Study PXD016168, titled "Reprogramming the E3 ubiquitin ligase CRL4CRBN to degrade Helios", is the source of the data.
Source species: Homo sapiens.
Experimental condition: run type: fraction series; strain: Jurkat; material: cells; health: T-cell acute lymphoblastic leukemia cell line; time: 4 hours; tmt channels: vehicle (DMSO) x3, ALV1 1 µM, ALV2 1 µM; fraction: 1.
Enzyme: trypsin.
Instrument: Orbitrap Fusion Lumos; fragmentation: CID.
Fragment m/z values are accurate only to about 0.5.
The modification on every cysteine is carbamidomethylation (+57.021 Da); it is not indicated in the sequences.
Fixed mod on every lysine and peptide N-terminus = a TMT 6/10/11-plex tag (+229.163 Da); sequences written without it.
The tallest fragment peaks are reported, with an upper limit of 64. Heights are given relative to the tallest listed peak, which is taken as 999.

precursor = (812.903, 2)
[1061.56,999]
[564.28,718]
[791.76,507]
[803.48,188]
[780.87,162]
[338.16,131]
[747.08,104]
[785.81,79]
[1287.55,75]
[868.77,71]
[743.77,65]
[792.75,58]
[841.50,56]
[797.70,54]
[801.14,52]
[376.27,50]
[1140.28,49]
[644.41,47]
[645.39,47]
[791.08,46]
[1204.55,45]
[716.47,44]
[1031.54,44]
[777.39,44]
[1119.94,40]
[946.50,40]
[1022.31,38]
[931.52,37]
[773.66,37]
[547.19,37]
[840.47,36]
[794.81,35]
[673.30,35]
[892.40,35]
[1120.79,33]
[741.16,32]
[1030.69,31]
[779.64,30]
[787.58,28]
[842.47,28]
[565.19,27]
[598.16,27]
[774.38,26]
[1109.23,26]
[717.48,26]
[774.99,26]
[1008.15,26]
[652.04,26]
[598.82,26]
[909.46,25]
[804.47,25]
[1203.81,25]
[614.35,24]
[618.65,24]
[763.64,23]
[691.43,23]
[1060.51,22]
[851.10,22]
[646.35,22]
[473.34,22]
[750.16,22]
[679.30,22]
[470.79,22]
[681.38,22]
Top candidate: GSLWCIDPEYR (confidence 0.99)
Elemental formula: C70[13C]4H110N17[15N]O21S | Matched intensity: 46% | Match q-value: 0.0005 | Organism: Homo sapiens | Residues the ladder does not order: G1-W4, C5-I6, P8-E9, Y10-R11
Annotated peaks: 338.16 = y2, 564.28 = y4, 565.19 = y4+i, 673.30 = b4, 679.30 = y5, 774.38 = y6-H2O, 803.48 = parent-H2O²⁺, 946.50 = b6, 1061.56 = b7, 1287.55 = b9